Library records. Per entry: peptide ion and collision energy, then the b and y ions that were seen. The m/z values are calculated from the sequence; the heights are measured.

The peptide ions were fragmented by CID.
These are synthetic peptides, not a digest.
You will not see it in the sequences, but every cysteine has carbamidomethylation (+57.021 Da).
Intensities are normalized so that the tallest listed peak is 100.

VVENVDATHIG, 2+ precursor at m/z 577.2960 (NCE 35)
```text
189.123,4 (y2)
199.144,25 (b2)
326.182,18 (y3)
328.187,9 (b3)
356.685,2 (y7^2+)
413.706,3 (y8^2+)
427.230,19 (y4)
442.230,15 (b4)
478.228,25 (y9^2+)
483.238,24 (b9^2+)
498.267,21 (y5)
527.762,8 (y10^2+)
539.780,34 (b10^2+)
541.298,47 (b5)
613.294,100 (y6)
656.325,11 (b6)
712.362,19 (y7)
727.362,7 (b7)
826.405,38 (y8)
828.410,9 (b8)
955.448,82 (y9)
965.469,18 (b9)
1054.516,2 (y10)
```

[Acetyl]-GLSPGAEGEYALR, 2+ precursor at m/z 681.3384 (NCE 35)
```text
213.123,2 (b2)
288.203,3 (y2)
300.155,7 (b3)
354.687,2 (y6^2+)
359.240,2 (y3)
454.230,1 (b5)
522.303,16 (y4)
525.267,3 (b6)
531.764,100 (y10^2+)
575.280,21 (y11^2+)
631.822,4 (y12^2+)
651.346,2 (y5)
654.309,5 (b7)
708.367,9 (y6)
711.331,1 (b8)
837.410,7 (y7)
840.373,39 (b9)
908.447,2 (y8)
965.469,3 (y9)
1003.437,2 (b10)
1062.521,23 (y10)
1074.474,3 (b11)
1187.558,3 (b12)
```

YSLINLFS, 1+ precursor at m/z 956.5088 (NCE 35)
```text
480.245,2 (y4)
591.314,13 (b5)
593.329,7 (y5)
704.398,57 (b6)
851.466,100 (b7)
```

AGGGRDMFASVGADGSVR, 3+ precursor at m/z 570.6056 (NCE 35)
```text
175.119,4 (y1)
186.087,3 (b3)
267.138,8 (y5^2+)
274.187,3 (y2)
331.167,1 (y7^2+)
361.219,14 (y3)
380.701,9 (y8^2+)
396.677,9 (b8^2+)
418.241,19 (y4)
424.217,6 (y9^2+)
432.195,9 (b9^2+)
459.736,1 (y10^2+)
475.711,10 (b10^2+)
514.237,5 (b6)
525.245,51 (b11^2+)
533.268,26 (y5)
553.756,39 (b12^2+)
589.275,13 (b13^2+)
598.790,1 (y12^2+)
604.305,25 (y6)
645.277,3 (b7)
646.788,30 (b14^2+)
661.326,100 (y7)
675.299,5 (b15^2+)
718.815,4 (b16^2+)
734.354,6 (y14^2+)
760.395,8 (y8)
762.865,6 (y15^2+)
768.349,4 (b17^2+)
791.376,3 (y16^2+)
792.346,5 (b8)
847.427,4 (y9)
863.383,6 (b9)
918.464,1 (y10)
950.415,6 (b10)
```

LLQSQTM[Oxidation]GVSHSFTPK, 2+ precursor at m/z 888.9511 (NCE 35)
```text
345.213,15 (y3)
355.234,9 (b3)
442.266,3 (b4)
492.282,9 (y4)
570.325,6 (b5)
579.314,33 (y5)
599.798,3 (b11^2+)
604.292,15 (y11^2+)
643.314,9 (b12^2+)
671.372,9 (b6)
711.838,52 (y13^2+)
716.373,33 (y6)
767.372,33 (b14^2+)
775.867,48 (y14^2+)
803.405,100 (y7)
815.898,9 (b15^2+)
818.408,12 (b7)
832.409,18 (y15^2+)
875.429,3 (b8)
902.473,12 (y8)
959.495,61 (y9)
974.498,15 (b9)
1106.530,36 (y10)
1198.589,21 (b11)
1207.578,67 (y11)
1285.620,9 (b12)
1335.636,12 (y12)
1422.668,48 (y13)
1432.689,36 (b13)
1533.737,73 (b14)
1630.789,6 (b15)
```

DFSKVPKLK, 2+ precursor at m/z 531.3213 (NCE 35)
```text
243.176,2 (y4^2+)
260.197,12 (y2)
263.103,12 (b2)
289.153,3 (b5^2+)
350.135,10 (b3)
356.758,13 (y6^2+)
388.292,3 (y3)
400.274,33 (y7^2+)
401.727,2 (b7^2+)
458.269,9 (b8^2+)
473.808,100 (y8^2+)
478.230,18 (b4)
485.345,71 (y4)
577.298,37 (b5)
584.413,45 (y5)
674.351,3 (b6)
712.508,18 (y6)
799.540,32 (y7)
802.446,14 (b7)
915.530,35 (b8)
```